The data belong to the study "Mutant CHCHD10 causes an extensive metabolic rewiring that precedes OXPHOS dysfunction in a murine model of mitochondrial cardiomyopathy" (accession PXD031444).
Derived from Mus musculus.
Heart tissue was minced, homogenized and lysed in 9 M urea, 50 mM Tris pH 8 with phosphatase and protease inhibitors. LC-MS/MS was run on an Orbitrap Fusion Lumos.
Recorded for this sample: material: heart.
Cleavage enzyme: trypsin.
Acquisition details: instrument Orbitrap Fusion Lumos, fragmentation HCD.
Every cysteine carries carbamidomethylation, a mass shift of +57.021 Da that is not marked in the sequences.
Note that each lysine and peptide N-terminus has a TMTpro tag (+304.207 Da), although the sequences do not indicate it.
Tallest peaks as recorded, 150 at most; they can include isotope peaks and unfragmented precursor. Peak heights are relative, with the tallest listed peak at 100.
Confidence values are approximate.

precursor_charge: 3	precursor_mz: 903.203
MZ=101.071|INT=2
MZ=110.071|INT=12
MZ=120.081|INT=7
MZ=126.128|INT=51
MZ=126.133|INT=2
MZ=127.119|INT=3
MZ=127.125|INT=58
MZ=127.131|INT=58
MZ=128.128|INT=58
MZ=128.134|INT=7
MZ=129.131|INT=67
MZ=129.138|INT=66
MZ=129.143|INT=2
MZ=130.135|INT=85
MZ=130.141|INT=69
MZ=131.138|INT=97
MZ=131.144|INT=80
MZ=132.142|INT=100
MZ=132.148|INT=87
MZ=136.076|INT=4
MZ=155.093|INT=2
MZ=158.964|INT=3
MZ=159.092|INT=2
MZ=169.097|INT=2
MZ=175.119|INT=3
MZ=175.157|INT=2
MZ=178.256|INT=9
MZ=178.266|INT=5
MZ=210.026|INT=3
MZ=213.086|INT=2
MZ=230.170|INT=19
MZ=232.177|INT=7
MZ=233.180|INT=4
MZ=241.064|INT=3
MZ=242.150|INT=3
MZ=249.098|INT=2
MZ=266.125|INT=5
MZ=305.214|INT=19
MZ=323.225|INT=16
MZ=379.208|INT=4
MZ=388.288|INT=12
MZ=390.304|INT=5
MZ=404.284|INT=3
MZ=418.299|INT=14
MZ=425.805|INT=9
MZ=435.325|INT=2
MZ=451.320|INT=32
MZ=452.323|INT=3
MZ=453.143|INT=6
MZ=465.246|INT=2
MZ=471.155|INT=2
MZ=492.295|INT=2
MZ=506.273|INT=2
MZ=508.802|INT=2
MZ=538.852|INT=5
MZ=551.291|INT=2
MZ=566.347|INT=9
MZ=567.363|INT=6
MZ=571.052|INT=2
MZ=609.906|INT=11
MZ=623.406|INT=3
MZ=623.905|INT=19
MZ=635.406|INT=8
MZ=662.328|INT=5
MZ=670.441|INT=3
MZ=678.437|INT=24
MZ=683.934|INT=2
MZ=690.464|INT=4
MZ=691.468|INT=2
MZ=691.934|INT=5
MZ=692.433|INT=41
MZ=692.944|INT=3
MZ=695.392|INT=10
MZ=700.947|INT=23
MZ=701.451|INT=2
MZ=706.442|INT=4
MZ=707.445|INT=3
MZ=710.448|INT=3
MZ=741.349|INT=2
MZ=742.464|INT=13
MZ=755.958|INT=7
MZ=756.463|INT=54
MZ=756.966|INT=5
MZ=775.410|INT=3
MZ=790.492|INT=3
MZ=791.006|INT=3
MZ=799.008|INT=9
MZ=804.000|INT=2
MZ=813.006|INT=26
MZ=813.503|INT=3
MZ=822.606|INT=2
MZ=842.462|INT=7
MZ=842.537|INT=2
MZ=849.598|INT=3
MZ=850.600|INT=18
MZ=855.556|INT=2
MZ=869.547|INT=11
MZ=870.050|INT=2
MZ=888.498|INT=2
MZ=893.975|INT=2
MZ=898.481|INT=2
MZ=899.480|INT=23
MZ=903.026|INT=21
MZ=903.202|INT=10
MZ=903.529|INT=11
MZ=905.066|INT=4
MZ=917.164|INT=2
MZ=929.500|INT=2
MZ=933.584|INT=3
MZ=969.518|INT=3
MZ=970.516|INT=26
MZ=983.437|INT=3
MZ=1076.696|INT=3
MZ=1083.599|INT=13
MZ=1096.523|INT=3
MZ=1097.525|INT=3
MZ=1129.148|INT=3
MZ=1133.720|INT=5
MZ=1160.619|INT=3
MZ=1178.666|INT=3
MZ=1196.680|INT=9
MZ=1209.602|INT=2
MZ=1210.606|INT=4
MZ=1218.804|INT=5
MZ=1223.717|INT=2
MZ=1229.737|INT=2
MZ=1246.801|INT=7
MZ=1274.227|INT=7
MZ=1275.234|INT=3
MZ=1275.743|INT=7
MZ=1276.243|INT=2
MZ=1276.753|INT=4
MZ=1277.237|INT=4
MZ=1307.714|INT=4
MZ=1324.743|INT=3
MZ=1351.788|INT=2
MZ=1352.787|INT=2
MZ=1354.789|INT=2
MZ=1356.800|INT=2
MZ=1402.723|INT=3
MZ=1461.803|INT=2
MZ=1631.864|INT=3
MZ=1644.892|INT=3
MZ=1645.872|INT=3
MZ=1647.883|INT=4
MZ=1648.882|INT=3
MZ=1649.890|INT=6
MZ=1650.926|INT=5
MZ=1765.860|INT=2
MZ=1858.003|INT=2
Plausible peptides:
- LKPEGLHQLLAGFEDK [firm, 99%]
Formula: C106[13C]21H206N24[15N]6O33
Calculated mass: 2706.5890 Da
Matched intensity: 78%
Backbone bonds with an ion: 14 of 15
From protein: Inosine triphosphate pyrophosphatase (Itpa, Q9D892)
Location: 95-110
Precursor neutral mass: 2706.587 Da
Residues whose order the peaks leave open: P3-E4
Interpreted peaks:
- Q immonium, 101.071
- H immonium, 110.071
- F immonium, 120.081
- tag reporter, 126.128
- tag reporter, 126.133
- tag reporter, 127.119
- tag reporter, 127.125
- tag reporter, 127.131
- tag reporter, 128.128
- tag reporter, 128.134
- tag reporter, 129.131
- tag reporter, 129.138
- tag reporter, 129.143
- tag reporter, 130.135
- tag reporter, 130.141
- tag reporter, 131.138
- tag reporter, 131.144
- tag reporter, 132.142
- tag reporter, 132.148
- int(QL), 242.150
- int(HQ), 266.125
- intact tag, 305.214
- int(LHQ), 379.208
- a1, 390.304
- b1, 418.299
- b2++, 425.805
- y1, 451.320
- y1 isotope, 452.323
- int(LHQL), 492.295
- b4++, 538.852
- y2, 566.347
- b5++, 567.363
- b6++, 623.905
- int(PEGLHQ), 662.328
- b7++, 692.433
- y3, 695.392
- b8++, 756.463
- b8++ isotope, 756.966
- b9-H2O++, 804.000
- b9++, 813.006
- b9++ isotope, 813.503
- a2, 822.606
- y4, 842.462
- b2, 850.600
- b10++, 869.547
- b10++ isotope, 870.050
- y5, 899.480
- prec+++, 903.202
- prec+++ isotope, 903.529
- b11++, 905.066
- y14++, 929.500
- b12++, 933.584
- y6, 970.516
- b4, 1076.696
- y7, 1083.599
- b15++, 1129.148
- b5, 1133.720
- y8-H2O, 1178.666
- y8, 1196.680
- a6, 1218.804
- b6, 1246.801
- y9-NH3, 1307.714
- y9, 1324.743
- y10, 1461.803
- y14, 1858.003